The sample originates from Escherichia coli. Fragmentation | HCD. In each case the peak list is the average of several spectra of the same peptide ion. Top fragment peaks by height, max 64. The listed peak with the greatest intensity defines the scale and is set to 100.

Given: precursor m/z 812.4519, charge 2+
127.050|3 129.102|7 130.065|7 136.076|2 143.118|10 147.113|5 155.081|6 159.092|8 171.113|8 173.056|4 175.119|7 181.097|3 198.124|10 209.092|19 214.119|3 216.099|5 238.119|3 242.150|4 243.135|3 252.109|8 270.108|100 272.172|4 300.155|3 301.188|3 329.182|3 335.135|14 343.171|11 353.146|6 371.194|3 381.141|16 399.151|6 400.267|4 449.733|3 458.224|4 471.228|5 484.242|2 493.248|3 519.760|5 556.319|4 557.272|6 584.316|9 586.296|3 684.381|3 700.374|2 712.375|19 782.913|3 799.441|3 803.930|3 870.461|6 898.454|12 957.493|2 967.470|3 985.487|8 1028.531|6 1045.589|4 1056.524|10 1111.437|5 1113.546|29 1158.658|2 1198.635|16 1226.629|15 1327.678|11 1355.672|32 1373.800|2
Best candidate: HNTLLFVVGQDKPR
Confidence in the match: highly likely
Other candidates: -
Mods: none
Calculated monoisotopic mass: 1622.8893 Da
Intensity explained: 7%
Cleavages seen: 8 of 13
From protein: Lipopolysaccharide glucosyltransferase WaaG (waaG, P25740)
Position in protein: 227-240
Organism: Escherichia coli
Stretches of unproven order: H1-N2, T3-L4, F6-V7, G9-D11
Ion assignments:
  175.119 y1+
  252.109 b2+
  272.172 y2+
  400.267 y3+
  700.374 y6+
  799.441 y7+
  803.930 precursor-NH3++
  1045.589 y9+
  1158.658 y10+